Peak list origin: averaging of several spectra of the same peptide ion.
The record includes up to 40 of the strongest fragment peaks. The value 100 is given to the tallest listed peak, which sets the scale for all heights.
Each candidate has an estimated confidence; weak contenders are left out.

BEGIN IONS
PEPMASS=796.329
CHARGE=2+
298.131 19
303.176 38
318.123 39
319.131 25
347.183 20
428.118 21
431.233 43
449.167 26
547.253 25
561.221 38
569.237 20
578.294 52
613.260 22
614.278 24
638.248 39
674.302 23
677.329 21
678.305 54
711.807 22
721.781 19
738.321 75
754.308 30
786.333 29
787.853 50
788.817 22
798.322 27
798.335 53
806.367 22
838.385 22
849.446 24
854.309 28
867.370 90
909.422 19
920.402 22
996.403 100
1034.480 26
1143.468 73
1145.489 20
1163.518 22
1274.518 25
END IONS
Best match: STEMFEEC(+57.02)FQQR
Match probability: 99%
Modifications: carbamidomethylation on C8; Cleavages seen: 8 of 11; Residues the ladder does not order: S1-E3, Q11-R12
Identified fragments: y2 303.176, b3 318.123, y3 431.233, b4 449.167, y4 578.294, y5 738.321, b7 854.309, y6 867.370, y7 996.403, y8 1143.468, y9 1274.518

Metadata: The sample material stems from Zea mays. Ions fragmented via CID.